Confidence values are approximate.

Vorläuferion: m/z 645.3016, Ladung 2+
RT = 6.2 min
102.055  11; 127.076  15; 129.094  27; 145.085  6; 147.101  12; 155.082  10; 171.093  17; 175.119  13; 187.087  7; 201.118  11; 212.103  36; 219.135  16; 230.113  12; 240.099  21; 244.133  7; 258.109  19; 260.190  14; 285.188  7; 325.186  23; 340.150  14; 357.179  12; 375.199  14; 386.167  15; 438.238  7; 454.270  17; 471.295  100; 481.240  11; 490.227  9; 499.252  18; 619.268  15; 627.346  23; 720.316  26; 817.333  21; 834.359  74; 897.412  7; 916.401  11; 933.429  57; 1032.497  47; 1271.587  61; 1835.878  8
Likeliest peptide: QEVVNTEDAER
Confidence: 0.99
PTMs: none; Theoretical neutral mass: 1288.5895 Da; Error: -0.7 ppm; Matched intensity: 45%; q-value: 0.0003; Order not shown by the fragments: Q1-E2, A9-E10
Identified fragments:
102.055  11 (imm E); 127.076  15 (?); 129.094  27 (?); 145.085  6 (?); 147.101  12 (?); 155.082  10 (?); 171.093  17 (?); 175.119  13 (y1); 187.087  7 (?); 201.118  11 (?); 212.103  36 (?); 219.135  16 (?); 230.113  12 (a2); 240.099  21 (b2-H2O); 244.133  7 (?); 258.109  19 (b2); 260.190  14 (?); 285.188  7 (?); 325.186  23 (?); 340.150  14 (b3-NH3); 357.179  12 (b3); 375.199  14 (y3); 386.167  15 (?); 438.238  7 (b4-H2O); 454.270  17 (?); 471.295  100 (?); 481.240  11 (?); 490.227  9 (y4); 499.252  18 (?); 619.268  15 (y5); 627.346  23 (?); 720.316  26 (y6); 817.333  21 (y7-NH3); 834.359  74 (y7); 897.412  7 (?); 916.401  11 (y8-NH3); 933.429  57 (y8); 1032.497  47 (y9); 1271.587  61 (?); 1835.878  8 (?)

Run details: The digestion used trypsin.